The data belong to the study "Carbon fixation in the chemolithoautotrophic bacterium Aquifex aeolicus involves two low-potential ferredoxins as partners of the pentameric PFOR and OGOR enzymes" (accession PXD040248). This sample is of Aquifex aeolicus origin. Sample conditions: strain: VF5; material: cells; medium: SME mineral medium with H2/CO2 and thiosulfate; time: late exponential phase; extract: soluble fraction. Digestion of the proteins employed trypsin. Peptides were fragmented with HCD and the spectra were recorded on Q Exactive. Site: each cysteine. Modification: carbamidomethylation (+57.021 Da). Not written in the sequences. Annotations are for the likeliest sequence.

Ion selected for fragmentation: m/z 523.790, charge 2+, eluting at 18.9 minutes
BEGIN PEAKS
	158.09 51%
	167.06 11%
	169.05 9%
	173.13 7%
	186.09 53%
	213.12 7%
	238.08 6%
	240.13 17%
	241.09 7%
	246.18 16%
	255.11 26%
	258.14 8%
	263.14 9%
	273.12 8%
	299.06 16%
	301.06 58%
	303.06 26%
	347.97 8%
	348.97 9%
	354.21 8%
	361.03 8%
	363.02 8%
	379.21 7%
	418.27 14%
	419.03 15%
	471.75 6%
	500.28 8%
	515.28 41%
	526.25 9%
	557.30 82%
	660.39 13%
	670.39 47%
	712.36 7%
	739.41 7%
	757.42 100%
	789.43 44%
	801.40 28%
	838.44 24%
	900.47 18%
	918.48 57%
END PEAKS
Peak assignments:
* 246.18 = y2 +VK
* 418.27 = y4 +TA
* 660.39 = y6 +LE
* 789.43 = y7 +E
* 918.48 = y8 +E
* 258.14 = b2 +KE
* 801.40 = b7
* 900.47 = b8 +V
* 240.13 = b2-H2O
* 515.28 = p-NH3++
ID: KEELETAVK
Match confidence: almost certain
Mods: none; Formula: C45H79N11O17; Theoretical neutral mass: 1045.5655 Da; Intensity explained: 28%; Bond coverage: 6 of 8; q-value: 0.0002; Protein: 6-carboxyhexanoate--CoA ligase (bioW, O67575); Order not shown by the fragments: L4-E5, T6-A7